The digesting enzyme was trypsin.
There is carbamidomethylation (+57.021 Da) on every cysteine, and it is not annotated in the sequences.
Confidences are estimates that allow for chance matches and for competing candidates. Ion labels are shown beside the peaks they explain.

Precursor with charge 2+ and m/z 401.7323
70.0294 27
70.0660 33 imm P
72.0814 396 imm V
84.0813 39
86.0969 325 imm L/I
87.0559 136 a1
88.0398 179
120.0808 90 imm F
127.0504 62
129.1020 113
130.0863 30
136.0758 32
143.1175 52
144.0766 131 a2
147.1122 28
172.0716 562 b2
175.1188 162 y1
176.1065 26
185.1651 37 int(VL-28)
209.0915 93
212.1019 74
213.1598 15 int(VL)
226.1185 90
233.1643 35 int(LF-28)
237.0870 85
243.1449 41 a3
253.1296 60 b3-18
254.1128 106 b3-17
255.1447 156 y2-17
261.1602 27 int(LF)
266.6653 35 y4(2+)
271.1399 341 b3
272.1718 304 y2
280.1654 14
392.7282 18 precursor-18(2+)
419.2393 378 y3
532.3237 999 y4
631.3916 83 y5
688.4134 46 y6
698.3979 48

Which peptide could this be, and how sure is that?
NGVLFPR
Probability: 99%
Lower-ranked matches: none

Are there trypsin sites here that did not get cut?
No.